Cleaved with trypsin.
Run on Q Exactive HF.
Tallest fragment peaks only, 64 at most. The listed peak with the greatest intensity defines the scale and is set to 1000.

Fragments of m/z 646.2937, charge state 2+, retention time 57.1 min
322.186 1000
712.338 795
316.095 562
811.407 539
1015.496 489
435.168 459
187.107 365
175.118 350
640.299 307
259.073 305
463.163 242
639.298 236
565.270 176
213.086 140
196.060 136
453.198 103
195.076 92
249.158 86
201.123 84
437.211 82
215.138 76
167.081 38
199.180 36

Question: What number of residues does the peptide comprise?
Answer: It has 10 residues.

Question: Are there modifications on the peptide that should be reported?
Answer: Yes - oxidation on M2.

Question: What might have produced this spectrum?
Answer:
  EM(+15.99)GFVFQDFR, near certain, 99%

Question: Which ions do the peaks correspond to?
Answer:
ion	m/z
y1 +R	175.118
y2 +F	322.186
y3 +D	437.211
y4 +Q	565.270
y5 +F	712.338
y6 +V	811.407
y8 +GF	1015.496
b2-CH4SO	213.086
b2-H2O	259.073
b3-H2O	316.095
b4-H2O	463.163

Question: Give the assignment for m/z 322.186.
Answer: The ion y2 gives the peak at m/z 322.186; it corresponds to the last 2 residues (FR), charge 1+.

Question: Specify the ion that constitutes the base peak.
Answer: m/z 322.186 is y2: the last 2 residues (FR), charge 1+.

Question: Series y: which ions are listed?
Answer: y1, y2, y3, y4, y5, y6 and y8.

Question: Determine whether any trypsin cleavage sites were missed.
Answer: No site was missed.